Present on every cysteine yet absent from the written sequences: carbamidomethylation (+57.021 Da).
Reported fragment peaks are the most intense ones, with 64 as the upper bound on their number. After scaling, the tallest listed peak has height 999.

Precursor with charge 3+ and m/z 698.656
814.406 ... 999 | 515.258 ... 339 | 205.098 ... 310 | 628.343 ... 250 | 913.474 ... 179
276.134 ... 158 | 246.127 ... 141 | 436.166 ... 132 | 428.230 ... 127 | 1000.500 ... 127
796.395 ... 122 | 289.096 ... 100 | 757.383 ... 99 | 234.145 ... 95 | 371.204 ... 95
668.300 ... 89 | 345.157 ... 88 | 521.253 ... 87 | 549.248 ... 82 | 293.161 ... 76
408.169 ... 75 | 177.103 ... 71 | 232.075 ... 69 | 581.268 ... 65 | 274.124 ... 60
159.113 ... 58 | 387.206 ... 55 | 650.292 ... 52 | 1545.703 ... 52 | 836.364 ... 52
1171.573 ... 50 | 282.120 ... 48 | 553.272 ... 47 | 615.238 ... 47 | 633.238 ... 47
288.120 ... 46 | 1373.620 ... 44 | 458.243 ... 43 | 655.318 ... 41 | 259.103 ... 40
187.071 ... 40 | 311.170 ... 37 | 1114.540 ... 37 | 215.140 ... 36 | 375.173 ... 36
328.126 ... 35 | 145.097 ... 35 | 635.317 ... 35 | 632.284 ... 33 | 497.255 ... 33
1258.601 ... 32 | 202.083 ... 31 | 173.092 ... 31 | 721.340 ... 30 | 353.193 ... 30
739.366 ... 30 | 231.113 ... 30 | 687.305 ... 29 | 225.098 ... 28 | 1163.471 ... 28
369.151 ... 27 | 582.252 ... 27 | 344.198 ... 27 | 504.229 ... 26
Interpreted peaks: y2 234.145; y3 371.204; y4 428.230; y5 515.258; y6 628.343; y7 757.383; y8 814.406; y9 913.474; y10 1000.500; y11 1114.540; y12 1171.573; y13 1258.601; y14 1373.620; y16 1545.703; b2 205.098; b3 276.134; b4 436.166; b5 549.248; b6 650.292; b7 721.340; b8 836.364; y3-H2O 353.193; y5-H2O 497.255; y7-H2O 739.366; y8-H2O 796.395; b6-H2O 632.284; b12-H2O 1163.471; a2 177.103; a4 408.169; a5 521.253; internal TA-CO 145.097; internal TA 173.092; internal AD 187.071; internal NS 202.083; internal IT 215.140; internal HS 225.098; internal AC 232.075; internal CI-CO 246.127; internal SGN 259.103; internal CI 274.124; internal SGH 282.120; internal TAD 288.120; internal GAC 289.096; internal ACI 345.157; internal SGHS 369.151
Possible peptides:
1. FGACITADSGNSVGEISGHSK (confidence 99%)
Mods: only the fixed ones
Molecular formula: C86H136N26O33S
Calculated mass: 2092.9484 Da
Explained intensity: 85%
Backbone bonds with an ion: 18 of 20
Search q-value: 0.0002

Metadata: The specimen is from Verticillium dahliae JR2. The study examines how the transcription factor Vta3 of the tomato wilt fungus Verticillium dahliae controls virulence genes and the regulator Mtf1. For proteomics, GFP-Trap pull-downs from the wild type, a free-GFP strain and a Vta3-GFP strain tested whether Mtf1 co-purifies with Vta3. Recorded for this sample: strain: JR2; material: mycelium; medium: potato dextrose medium; time: 5 days growth; extract: GFP-Trap pull-down eluate. The proteins were cleaved with trypsin. Measurements were performed with Q Exactive HF as the instrument. Fragments with a clear isotope pattern were recalculated as singly charged ions.